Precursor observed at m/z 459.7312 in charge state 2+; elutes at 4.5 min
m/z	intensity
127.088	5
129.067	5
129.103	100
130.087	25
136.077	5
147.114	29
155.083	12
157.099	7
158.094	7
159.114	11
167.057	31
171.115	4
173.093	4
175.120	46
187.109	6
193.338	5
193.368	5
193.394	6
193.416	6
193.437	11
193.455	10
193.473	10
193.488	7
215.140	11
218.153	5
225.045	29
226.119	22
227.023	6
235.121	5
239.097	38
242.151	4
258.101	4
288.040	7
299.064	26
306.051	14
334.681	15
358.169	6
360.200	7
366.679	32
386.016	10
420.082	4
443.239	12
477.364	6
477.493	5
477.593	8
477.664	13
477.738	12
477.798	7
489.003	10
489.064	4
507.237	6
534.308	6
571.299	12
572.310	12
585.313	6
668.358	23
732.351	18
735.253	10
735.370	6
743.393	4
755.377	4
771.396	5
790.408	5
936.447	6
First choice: VSPQM[Oxidation]ANR (98%)
Modified residues: oxidation on M5; Precursor error: +9.7 ppm; Intensity explained: 22%; Bonds covered: 4 of 7; From protein: RNA 3'-terminal phosphate cyclase-like protein (RCL1, Q9Y2P8); Location: 200-207; Species: Homo sapiens; Order not fixed by the main ion series: V1-S2, P3-Q4, A6-N7
Assignments: 175.120 [y1+]; 366.679 [y6++]; 732.351 [y6+]; 334.681 [y6-CH4SO++]; 443.239 [y4-CH4SO+]; 571.299 [y5-CH4SO+]; 159.114 [a2+]; 158.094 [y1-NH3+]; 360.200 [y3+]; 507.237 [y4+]; 187.109 [b2+]; 358.169 [y6-NH3++]

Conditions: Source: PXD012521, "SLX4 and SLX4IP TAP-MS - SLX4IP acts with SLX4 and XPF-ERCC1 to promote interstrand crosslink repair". Organism(s): Homo sapiens. Sample details: strain: HEK293T; material: cells; genotype: stable expression of C-terminal SFB-tagged SLX4IP; treatment: untreated; extract: tandem affinity purification (streptavidin and S-protein beads). Proteolytic enzyme: trypsin. Acquisition: HCD on Q Exactive.